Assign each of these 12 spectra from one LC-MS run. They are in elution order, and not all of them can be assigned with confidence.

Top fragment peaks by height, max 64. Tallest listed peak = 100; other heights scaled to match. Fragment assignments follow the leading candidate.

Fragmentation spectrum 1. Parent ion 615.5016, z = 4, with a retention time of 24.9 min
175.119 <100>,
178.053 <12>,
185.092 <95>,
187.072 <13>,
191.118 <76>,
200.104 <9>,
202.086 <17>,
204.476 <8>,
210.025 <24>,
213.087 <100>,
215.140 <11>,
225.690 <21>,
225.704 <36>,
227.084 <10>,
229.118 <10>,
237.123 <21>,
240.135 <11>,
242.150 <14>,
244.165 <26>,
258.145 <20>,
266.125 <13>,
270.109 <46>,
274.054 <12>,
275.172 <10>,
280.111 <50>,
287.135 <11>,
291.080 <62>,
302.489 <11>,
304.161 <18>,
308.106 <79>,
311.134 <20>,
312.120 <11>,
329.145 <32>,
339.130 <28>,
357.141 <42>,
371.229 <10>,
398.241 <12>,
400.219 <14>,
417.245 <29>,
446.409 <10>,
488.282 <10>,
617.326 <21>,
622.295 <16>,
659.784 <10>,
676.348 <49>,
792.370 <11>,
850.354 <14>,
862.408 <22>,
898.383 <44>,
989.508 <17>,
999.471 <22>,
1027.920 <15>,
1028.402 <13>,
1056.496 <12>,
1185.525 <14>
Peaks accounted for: y1 at 175.119 | y2 at 304.161 | y3 at 417.245 | y5 at 676.348 | y7 at 862.408 | y8 at 1056.496 | y9 at 1185.525 | y14^2 at 898.383 | y17^2 at 1027.920 | b2 at 308.106 | y2-NH3 at 287.135 | y3-NH3 at 400.219 | a2 at 280.111 | internal-PDG at 270.109 | internal-GSPS at 329.145 | internal-PDGS at 357.141
First choice: FC(cam)PDGSPSEC(cam)HEH(cam)ADC(cam)VLER
ID confidence: 0.45
Close rivals: FC(cam)PDGSPSEC(cam)HE(cam)HADC(cam)VLER 0.15; FC(cam)PDGSPSEC(cam)H(cam)EHADC(cam)VLER 0.10

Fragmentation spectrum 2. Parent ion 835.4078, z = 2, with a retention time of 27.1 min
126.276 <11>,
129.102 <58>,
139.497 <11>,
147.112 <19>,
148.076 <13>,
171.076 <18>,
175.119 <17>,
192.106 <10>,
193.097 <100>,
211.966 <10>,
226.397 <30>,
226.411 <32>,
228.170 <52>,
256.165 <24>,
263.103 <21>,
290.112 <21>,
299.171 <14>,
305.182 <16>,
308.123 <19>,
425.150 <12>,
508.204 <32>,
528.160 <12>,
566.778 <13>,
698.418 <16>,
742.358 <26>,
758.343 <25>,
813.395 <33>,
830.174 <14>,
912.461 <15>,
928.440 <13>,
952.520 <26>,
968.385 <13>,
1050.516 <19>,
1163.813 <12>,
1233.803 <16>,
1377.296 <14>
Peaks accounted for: y1 at 147.112 | y3 at 305.182 | y6 at 742.358 | y7 at 813.395 | y8 at 912.461 | b2 at 308.123 | b4 at 508.204 | b6 at 758.343 | b8 at 928.440 | y1-H2O at 129.102 | b2-H2O at 290.112 | a1 at 193.097
First choice: (cam)-YSAELHVAHWNSAK
ID confidence: 0.75
Close rivals: none in contention

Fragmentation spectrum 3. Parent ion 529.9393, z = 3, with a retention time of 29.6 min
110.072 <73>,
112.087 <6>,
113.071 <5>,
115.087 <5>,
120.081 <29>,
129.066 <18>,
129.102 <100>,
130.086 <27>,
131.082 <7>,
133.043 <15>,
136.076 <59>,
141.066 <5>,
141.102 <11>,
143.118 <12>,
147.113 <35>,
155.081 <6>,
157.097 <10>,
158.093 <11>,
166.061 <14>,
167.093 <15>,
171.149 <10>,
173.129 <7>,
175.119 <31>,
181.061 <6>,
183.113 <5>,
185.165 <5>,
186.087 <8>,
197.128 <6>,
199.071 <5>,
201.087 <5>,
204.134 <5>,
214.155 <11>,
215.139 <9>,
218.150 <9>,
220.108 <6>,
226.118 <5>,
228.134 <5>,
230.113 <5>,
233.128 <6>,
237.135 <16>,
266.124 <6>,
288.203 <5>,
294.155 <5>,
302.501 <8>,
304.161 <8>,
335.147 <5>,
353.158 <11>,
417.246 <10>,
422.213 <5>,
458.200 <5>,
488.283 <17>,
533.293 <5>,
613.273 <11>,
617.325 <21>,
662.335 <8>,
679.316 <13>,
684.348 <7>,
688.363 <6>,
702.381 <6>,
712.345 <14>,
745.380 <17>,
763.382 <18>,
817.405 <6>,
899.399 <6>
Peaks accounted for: y1 at 147.113 | y4 at 533.293 | y5 at 662.335 | y6 at 763.382 | b3 at 353.158 | b5 at 613.273 | b6 at 712.345 | y1-H2O at 129.102 | y1-NH3 at 130.086 | b2-NH3 at 199.071 | b3-H2O at 335.147 | a6 at 684.348 | Imm-H at 110.072 | Imm-Y at 136.076
First choice: SQHPYVLTED(cam)TLK
ID confidence: 0.65
Close rivals: none in contention

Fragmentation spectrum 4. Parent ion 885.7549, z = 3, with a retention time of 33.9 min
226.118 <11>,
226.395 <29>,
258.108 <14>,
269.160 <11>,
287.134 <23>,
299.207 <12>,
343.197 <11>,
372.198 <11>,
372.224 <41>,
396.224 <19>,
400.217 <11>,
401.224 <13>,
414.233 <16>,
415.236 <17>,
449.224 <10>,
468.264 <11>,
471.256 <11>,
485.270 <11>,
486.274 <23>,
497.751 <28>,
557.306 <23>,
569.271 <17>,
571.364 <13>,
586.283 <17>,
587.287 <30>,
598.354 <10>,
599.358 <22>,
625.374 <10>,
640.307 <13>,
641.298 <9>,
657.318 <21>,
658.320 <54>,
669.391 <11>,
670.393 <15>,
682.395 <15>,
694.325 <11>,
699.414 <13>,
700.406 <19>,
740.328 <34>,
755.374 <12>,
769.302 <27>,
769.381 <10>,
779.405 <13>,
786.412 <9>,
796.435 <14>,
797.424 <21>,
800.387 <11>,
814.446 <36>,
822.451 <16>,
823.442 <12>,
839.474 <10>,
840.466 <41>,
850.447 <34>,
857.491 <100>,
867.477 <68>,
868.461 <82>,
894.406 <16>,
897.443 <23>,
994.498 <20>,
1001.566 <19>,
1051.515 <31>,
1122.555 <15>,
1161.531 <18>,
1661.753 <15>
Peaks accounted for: y4 at 372.224 | y6 at 557.306 | y9 at 800.387 | y10 at 897.443 | y10^2 at 449.224 | y11 at 994.498 | y11^2 at 497.751 | y12 at 1051.515 | y13 at 1122.555 | b3 at 226.118 | b8 at 740.328 | b10 at 894.406 | b13 at 1161.531 | b19 at 1661.753
First choice: GAPGDRGEPGPP(ox)GPAGFAGPPGADGQPGAK
ID confidence: 0.35
Close rivals: none in contention

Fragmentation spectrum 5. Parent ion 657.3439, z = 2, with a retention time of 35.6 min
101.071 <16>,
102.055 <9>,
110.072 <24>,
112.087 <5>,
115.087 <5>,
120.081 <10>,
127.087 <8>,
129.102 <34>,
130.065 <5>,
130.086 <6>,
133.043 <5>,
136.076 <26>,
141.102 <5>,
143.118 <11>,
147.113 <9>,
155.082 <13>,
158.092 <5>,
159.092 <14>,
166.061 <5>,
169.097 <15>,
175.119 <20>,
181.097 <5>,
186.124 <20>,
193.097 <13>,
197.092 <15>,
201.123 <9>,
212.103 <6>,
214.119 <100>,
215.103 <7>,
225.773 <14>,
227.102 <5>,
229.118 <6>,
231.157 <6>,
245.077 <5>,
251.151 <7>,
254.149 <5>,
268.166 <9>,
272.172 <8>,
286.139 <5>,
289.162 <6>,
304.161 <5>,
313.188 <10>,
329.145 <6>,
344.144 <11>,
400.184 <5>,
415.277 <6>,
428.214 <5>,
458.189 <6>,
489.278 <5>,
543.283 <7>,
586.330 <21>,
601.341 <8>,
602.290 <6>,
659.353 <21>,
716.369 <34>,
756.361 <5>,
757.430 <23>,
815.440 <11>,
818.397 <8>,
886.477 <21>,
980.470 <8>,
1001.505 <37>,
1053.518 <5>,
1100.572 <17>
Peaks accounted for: y1 at 175.119 | y6 at 659.353 | y7 at 716.369 | y8 at 815.440 | y9 at 886.477 | y10 at 1001.505 | y11 at 1100.572 | b2 at 214.119 | b3 at 313.188 | b4 at 428.214 | y1-NH3 at 158.092 | b2-NH3 at 197.092 | a2 at 186.124 | internal-VDA at 286.139 | internal-NVD at 329.145 | internal-NVDA at 400.184 | Imm-R-NH3 at 112.087
First choice: VNVDAVGGE(cam)ALGR
ID confidence: 0.60
Close rivals: none in contention

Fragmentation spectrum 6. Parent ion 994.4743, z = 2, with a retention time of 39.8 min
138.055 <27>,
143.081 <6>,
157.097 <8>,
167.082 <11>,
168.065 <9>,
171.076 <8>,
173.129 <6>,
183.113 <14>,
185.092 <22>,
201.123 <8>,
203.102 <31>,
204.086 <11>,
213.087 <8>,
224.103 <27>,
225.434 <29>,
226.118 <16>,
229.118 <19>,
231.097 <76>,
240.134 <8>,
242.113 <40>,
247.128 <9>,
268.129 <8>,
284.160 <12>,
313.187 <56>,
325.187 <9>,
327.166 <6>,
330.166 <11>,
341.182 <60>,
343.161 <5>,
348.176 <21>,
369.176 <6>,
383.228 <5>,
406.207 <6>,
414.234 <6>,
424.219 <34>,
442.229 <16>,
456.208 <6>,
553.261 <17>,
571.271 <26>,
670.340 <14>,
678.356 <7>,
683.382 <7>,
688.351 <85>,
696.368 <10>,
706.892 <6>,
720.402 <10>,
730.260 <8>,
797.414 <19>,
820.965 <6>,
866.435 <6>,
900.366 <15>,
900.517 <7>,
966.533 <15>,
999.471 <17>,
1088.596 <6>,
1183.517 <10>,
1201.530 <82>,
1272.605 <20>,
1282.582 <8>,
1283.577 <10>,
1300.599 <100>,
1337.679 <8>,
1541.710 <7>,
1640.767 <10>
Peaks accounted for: y2 at 247.128 | y3 at 348.176 | y7 at 688.351 | b2 at 201.123 | b7 at 696.368 | b8 at 797.414 | b10 at 999.471 | b12 at 1201.530 | b13 at 1300.599 | b16 at 1541.710 | b17 at 1640.767 | y2-H2O at 229.118 | y3-H2O at 330.166 | y7-H2O at 670.340 | b2-H2O at 183.113 | b3-H2O at 284.160 | b4-H2O at 383.228 | b7-H2O at 678.356 | b9-H2O at 866.435 | b12-H2O at 1183.517 | b13-H2O at 1282.582 | a2 at 173.129 | a13 at 1272.605 | internal-GV at 157.097 | internal-PS-H2O at 167.082 | internal-PS at 185.092 | internal-TT at 203.102 | internal-TE-H2O at 213.087 | internal-PSG-H2O at 224.103 | internal-TE at 231.097 | internal-PSG at 242.113 | internal-VPSG at 341.182 | internal-PSGVT at 442.229 | internal-PSGVTE at 571.271 | b13-H2O isotope at 1283.577
First choice: VTTVASHTSDSDVPSGVTEV
ID confidence: 0.90
Close rivals: none in contention
Calculated monoisotopic mass: 1986.9382 Da | Intensity explained: 70% | Cleavages seen: 9 of 19 | Cleavage: one end was not made by the enzyme | Residues whose order the peaks leave open: V1-T2, T3-H7, S9-D10, S11-D12, P14-G16, E19-V20

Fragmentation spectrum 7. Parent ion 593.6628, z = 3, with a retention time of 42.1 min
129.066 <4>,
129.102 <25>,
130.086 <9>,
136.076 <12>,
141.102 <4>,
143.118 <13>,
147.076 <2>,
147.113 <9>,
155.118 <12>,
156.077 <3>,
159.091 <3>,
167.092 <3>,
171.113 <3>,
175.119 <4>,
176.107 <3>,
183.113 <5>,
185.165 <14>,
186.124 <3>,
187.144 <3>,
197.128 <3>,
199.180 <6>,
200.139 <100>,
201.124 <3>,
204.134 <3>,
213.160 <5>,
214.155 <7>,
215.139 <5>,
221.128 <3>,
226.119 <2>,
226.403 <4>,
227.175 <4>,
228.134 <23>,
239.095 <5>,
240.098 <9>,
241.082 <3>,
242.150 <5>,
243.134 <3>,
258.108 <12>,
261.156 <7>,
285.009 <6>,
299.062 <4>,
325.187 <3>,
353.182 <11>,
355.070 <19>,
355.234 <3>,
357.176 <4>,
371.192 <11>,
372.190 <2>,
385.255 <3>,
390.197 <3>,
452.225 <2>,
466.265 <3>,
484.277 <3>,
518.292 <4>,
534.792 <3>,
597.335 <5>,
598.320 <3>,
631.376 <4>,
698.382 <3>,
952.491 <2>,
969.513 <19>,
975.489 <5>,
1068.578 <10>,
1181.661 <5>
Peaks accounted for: y1 at 147.113 | y2 at 261.156 | y3 at 390.197 | y4 at 518.292 | y5 at 631.376 | y9 at 969.513 | y10 at 1068.578 | y10^2 at 534.792 | y11 at 1181.661 | b2 at 228.134 | b3 at 357.176 | b5 at 598.320 | y1-H2O at 129.102 | y1-NH3 at 130.086 | y3-H2O at 372.190 | y9-NH3 at 952.491 | a2 at 200.139 | internal-LV-CO at 185.165 | internal-LL-CO at 199.180 | internal-LV at 213.160 | internal-QL-CO at 214.155 | internal-LE-CO at 215.139 | internal-LL at 227.175 | internal-EQ-H2O at 240.098 | internal-QL at 242.150 | internal-LE at 243.134 | internal-EQ at 258.108 | internal-LEQ-H2O at 353.182 | internal-QLL at 355.234 | internal-LEQ at 371.192 | internal-LEQL at 484.277
First choice: (cam)-GLEQLLVGGSHLKENK
ID confidence: 0.70
Close rivals: none in contention

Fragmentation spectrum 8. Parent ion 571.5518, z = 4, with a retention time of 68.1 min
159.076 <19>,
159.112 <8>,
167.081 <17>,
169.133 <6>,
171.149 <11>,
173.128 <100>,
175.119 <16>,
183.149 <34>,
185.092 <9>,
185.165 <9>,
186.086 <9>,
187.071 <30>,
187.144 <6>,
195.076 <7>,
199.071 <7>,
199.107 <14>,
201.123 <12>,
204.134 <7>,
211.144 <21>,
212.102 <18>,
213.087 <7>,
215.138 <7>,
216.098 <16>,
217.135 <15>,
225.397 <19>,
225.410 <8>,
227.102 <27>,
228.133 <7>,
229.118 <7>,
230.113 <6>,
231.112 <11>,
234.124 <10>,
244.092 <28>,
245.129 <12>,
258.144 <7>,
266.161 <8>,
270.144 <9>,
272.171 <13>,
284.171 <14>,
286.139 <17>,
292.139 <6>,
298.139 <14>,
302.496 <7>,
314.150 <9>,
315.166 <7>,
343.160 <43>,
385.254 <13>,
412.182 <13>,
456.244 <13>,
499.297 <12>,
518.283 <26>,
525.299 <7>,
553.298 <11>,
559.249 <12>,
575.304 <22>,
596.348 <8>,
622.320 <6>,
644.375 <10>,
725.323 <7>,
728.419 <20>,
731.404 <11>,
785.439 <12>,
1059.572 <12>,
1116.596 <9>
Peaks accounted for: y2 at 284.171 | y4 at 518.283 | y6 at 728.419 | y9 at 1059.572 | b2 at 244.092 | b3 at 343.160 | b4 at 456.244 | b5 at 553.298 | y2-H2O at 266.161 | a2 at 216.098 | a3 at 315.166 | a5 at 525.299 | internal-PEA at 298.139 | internal-PEAN at 412.182 | internal-PEANF at 559.249 | internal-PLPEAN at 622.320
First choice: (cam)-GEVLPLPEANFPSFPLPHHK
ID confidence: 0.35
Close rivals: none in contention

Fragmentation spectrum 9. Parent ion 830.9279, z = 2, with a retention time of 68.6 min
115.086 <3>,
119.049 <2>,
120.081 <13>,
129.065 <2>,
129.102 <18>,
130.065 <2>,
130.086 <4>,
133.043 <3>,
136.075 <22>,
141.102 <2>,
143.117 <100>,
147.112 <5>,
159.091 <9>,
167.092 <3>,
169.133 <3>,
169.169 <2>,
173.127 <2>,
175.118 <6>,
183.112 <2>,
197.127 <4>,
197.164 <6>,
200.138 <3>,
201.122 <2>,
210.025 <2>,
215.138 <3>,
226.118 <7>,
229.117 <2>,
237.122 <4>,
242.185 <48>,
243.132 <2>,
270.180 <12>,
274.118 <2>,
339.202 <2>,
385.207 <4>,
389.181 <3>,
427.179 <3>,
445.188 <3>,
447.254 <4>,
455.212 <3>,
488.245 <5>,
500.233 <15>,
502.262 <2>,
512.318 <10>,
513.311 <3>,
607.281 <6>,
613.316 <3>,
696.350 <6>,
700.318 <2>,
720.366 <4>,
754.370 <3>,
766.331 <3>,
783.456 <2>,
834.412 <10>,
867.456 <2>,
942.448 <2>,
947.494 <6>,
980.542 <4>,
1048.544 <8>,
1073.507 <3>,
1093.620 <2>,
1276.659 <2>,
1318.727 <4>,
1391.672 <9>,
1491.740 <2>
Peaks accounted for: y1 at 147.112 | y4 at 447.254 | y5 at 607.281 | y6 at 720.366 | y7 at 834.412 | y8 at 947.494 | y9 at 1048.544 | y11 at 1276.659 | y12 at 1391.672 | y12^2 at 696.350 | b2 at 270.180 | b3 at 385.207 | b4 at 500.233 | b5 at 613.316 | y1-H2O at 129.102 | y1-NH3 at 130.086 | a1 at 143.117 | a2 at 242.185 | internal-LT-H2O at 197.127 | internal-DL-CO at 201.122 | internal-LT at 215.138 | internal-DL at 229.117 | internal-DDLT at 445.188 | Imm-C(cam) at 133.043
First choice: (cam)-IVDDLTINLC(cam)NSVK
ID confidence: 0.35
Close rivals: none in contention

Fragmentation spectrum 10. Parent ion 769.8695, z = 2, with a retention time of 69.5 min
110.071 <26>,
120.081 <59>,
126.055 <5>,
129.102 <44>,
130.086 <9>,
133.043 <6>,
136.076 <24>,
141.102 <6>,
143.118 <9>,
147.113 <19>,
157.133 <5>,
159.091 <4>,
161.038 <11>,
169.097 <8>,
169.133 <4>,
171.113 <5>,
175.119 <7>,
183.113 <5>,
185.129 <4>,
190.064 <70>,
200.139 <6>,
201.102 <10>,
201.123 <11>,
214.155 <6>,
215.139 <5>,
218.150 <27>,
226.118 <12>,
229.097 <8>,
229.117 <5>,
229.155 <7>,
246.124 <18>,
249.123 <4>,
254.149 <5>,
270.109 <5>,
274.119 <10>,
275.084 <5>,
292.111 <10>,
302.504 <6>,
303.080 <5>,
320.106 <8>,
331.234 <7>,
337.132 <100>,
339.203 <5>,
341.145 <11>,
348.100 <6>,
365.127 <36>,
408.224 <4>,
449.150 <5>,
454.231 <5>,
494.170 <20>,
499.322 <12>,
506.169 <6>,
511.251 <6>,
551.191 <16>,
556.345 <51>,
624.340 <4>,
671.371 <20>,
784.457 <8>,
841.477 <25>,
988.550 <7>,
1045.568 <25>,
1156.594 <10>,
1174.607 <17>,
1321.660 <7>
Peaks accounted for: y1 at 147.113 | y2 at 218.150 | y3 at 331.234 | y5 at 499.322 | y6 at 556.345 | y7 at 671.371 | y8 at 784.457 | y9 at 841.477 | y10 at 988.550 | y11 at 1045.568 | y12 at 1174.607 | b2 at 365.127 | b3 at 494.170 | b4 at 551.191 | y1-H2O at 129.102 | y1-NH3 at 130.086 | y2-H2O at 200.139 | y2-NH3 at 201.123 | y12-H2O at 1156.594 | a1 at 190.064 | a2 at 337.132 | internal-PA-CO at 141.102 | internal-GI-CO at 143.118 | internal-AI-CO at 157.133 | internal-PA at 169.097 | internal-GI at 171.113 | internal-AI at 185.129 | internal-GPA at 226.118 | internal-ID at 229.117 | internal-DGP at 270.109 | internal-GPAI at 339.203 | internal-DGPA at 341.145 | Imm-F at 120.081 | Imm-C(cam) at 133.043
First choice: (cam)-C(cam)FEGFGIDGPAIAK
ID confidence: 0.70
Close rivals: none in contention

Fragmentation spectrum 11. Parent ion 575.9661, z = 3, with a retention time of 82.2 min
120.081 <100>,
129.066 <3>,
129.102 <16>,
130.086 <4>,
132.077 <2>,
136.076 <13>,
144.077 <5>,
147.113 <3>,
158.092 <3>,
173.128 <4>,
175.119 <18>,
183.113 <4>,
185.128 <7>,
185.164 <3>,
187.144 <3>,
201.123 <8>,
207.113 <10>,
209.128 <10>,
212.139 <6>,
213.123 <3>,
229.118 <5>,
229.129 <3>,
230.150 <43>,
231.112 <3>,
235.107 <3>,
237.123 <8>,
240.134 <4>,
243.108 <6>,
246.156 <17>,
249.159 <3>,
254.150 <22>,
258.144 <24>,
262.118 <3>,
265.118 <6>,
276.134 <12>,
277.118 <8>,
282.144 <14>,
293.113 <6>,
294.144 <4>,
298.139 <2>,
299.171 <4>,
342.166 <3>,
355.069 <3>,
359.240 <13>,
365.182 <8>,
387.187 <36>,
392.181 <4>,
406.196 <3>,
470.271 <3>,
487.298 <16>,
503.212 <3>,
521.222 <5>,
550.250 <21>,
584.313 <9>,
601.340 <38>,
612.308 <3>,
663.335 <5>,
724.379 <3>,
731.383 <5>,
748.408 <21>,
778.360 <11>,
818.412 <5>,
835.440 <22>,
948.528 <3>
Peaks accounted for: y1 at 175.119 | y2 at 246.156 | y3 at 359.240 | y4 at 487.298 | y5 at 601.340 | y6 at 748.408 | y7 at 835.440 | y8 at 948.528 | b2 at 258.144 | b3 at 387.187 | b4 at 550.250 | b5 at 663.335 | b6 at 778.360 | y1-NH3 at 158.092 | y2-NH3 at 229.129 | y4-NH3 at 470.271 | y5-NH3 at 584.313 | y6-NH3 at 731.383 | y7-NH3 at 818.412 | b2-H2O at 240.134 | a2 at 230.150 | internal-LS-CO at 173.128 | internal-LS-H2O at 183.113 | internal-IA at 185.128 | internal-LS at 201.123 | internal-SF-CO at 207.113 | internal-LD at 229.118 | internal-SF at 235.107 | internal-NQ at 243.108 | internal-FN at 262.118 | internal-EY-CO at 265.118 | internal-EY at 293.113 | internal-YLD at 392.181 | internal-LEY at 406.196 | internal-EYLD at 521.222 | Imm-F at 120.081 | Imm-Y at 136.076
First choice: (cam)-SLEYLDLSFNQIAR
ID confidence: 0.75
Close rivals: none in contention

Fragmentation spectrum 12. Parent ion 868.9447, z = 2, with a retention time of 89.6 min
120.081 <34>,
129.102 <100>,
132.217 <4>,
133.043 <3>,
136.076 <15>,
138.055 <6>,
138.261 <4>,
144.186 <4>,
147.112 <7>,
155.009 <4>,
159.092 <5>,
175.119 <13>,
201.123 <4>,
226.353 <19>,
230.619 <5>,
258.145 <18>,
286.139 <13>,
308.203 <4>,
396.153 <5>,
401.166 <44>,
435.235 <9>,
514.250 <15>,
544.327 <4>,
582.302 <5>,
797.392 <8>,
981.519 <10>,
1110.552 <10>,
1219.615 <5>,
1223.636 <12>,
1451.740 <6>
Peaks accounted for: y1 at 175.119 | y3 at 435.235 | y4 at 582.302 | y6 at 797.392 | y8 at 981.519 | y9 at 1110.552 | y10 at 1223.636 | y12 at 1451.740 | b2 at 286.139 | b3 at 401.166 | b4 at 514.250 | a1 at 129.102 | a2 at 258.145 | Imm-F at 120.081 | Imm-Y at 136.076
First choice: (cam)-VEDIIEAINTFPYR
ID confidence: 0.70
Close rivals: VE(cam)DIIEAINTFPYR 0.05

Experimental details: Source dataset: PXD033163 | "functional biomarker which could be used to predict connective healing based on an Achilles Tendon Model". The sample analysed here came from Homo sapiens. Sample conditions: material: Achilles tendon biopsy; clinical group: acute Achilles tendon rupture; method: C18 nanoLC, Q Exactive HF, data-dependent HCD. Enzyme: trypsin. The fragmentation method was HCD.